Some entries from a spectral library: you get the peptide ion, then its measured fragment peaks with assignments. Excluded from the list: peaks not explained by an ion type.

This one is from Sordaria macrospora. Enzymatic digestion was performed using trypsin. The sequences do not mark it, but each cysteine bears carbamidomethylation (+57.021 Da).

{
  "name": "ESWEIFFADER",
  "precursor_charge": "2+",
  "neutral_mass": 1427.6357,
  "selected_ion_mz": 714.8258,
  "mz_values": [102.055,120.081,159.092,175.119,189.087,199.071,215.139,217.082,225.123,243.134,246.124,274.119,304.161,316.129,385.150,403.160,419.190,429.215,490.222,514.193,532.207,620.266,627.276,637.293,767.339,784.362,897.447,1026.488],
  "intensity_values": [8,12,80,15,3,7,2,5,2,2,4,9,74,34,36,15,9,4,20,23,11,2,3,42,2,100,52,17],
  "annotation": ["a1+","imm. F","imm. W","y1+","a2+","b2-H2O+","EI-CO internal","b2+","EI-H2O internal","EI internal","SW-CO internal","SW internal","y2+","WE internal","b3-H2O+","b3+","y3+","WEI internal","y4+","b4-H2O+","b4+","y5-NH3+","b5-H2O+","y5+","y6-NH3+","y6+","y7+","y8+"]
}
Match confidence: 0.99

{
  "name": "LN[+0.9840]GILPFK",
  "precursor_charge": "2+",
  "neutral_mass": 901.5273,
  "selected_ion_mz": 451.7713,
  "mz_values": [70.066,84.081,86.097,120.081,129.102,130.087,147.113,211.145,217.134,229.118,245.128,258.145,286.140,294.182,371.230,373.223,391.234,399.225,504.318,617.399,674.422,772.420,789.451],
  "intensity_values": [5,2,100,2,3,3,7,2,3,4,6,3,10,5,4,2,48,3,13,2,6,1,28],
  "annotation": ["imm. P","imm. K-NH3","imm. L/I","imm. F","y1-H2O+","y1-NH3+","y1+","LP internal","PF-CO internal","b2+","PF internal","a3+","b3+","y2+","a4+","y3-H2O+","y3+","b4+","y4+","y5+","y6+","y7-NH3+","y7+"]
}
Match confidence: 0.99

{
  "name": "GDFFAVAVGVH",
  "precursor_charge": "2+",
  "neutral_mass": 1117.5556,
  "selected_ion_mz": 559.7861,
  "mz_values": [110.072,120.081,143.118,145.061,156.077,171.113,173.056,191.118,219.114,228.134,242.149,255.145,267.149,292.129,295.144,302.112,312.166,318.181,320.124,327.202,366.181,389.216,411.235,482.272,510.234,520.218,538.228,581.342,652.378,799.445],
  "intensity_values": [9,100,3,1,55,6,3,1,6,2,3,8,15,1,8,1,25,1,19,5,3,2,19,22,2,1,4,22,25,9],
  "annotation": ["imm. H","imm. F","AV-CO internal","a2+","y1+","AV internal","b2+","FA-CO internal","FA internal","AVG internal","AVA internal","y2+","FF-CO internal","a3+","FF internal","b3-H2O+","y3+","FAV internal","b3+","VAVG internal","FFA internal","FAVA internal","y4+","y5+","a5+","b5-H2O+","b5+","y6+","y7+","y8+"]
}
Match confidence: 0.99

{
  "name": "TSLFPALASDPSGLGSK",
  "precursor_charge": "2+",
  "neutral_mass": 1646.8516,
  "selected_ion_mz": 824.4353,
  "mz_values": [129.102,141.102,147.113,169.097,171.076,189.086,201.123,228.134,233.165,245.129,261.161,282.180,284.160,291.166,302.171,316.166,353.218,421.244,431.229,440.251,449.240,461.273,548.299,555.276,600.315,617.331,627.343,645.355,673.849,760.385,847.416,918.453,1031.536,1102.573,1181.615,1199.626],
  "intensity_values": [2,5,2,13,4,6,1,1,5,1,1,9,54,5,23,2,5,8,1,1,4,2,2,7,14,1,5,75,5,8,22,37,23,15,5,100],
  "annotation": ["y1-H2O+","PA-CO internal","y1+","PA internal","b2-H2O+","b2+","SL internal","GLG internal","LF-CO internal","FP internal","LF internal","PAL internal","b3-H2O+","y3+","b3+","FPA internal","PALA internal","a4+","b4-H2O+","PALAS internal","b4+","y5+","y6+","PALASD internal","y13++","b6+","y7-H2O+","y7+","y14++","y8+","y9+","y10+","y11+","y12+","y13-H2O+","y13+"]
}
Match confidence: 0.99

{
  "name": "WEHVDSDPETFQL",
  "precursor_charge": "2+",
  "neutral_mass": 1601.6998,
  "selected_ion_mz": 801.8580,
  "mz_values": [120.081,132.102,159.092,199.107,209.140,221.129,227.101,231.114,237.135,242.150,243.133,248.137,249.123,260.161,276.134,310.139,328.151,352.160,377.179,390.201,407.231,453.188,475.219,483.696,524.259,548.221,552.257,589.741,598.750,603.274,649.278,663.274,667.278,672.283,717.343,734.373,754.310,851.329,869.341,1077.426,1095.438,1178.475,1196.476,1325.528,1343.543],
  "intensity_values": [97,7,7,6,2,20,14,4,3,55,46,2,16,25,35,25,12,3,7,10,6,26,2,2,3,3,17,11,15,4,5,3,15,3,3,4,10,16,100,3,36,41,31,14,20],
  "annotation": ["imm. F","y1+","imm. W","PE-CO internal","HV-CO internal","TF-CO internal","PE internal","TF-H2O internal","HV internal","y2-H2O+","y2-NH3+","FQ-CO internal","TF internal","y2+","FQ internal","PET-H2O internal","PET internal","HVD internal","TFQ internal","y3-NH3+","y3+","b3+","PETF internal","b8++","a4+","b9++","b4+","b10-H2O++","b10++","PETFQ internal","b5-H2O+","b11-H2O++","b5+","b11++","y6-NH3+","y6+","b6+","b7-H2O+","b7+","b9-H2O+","b9+","b10-H2O+","b10+","b11-H2O+","b11+"]
}
Match confidence: 0.99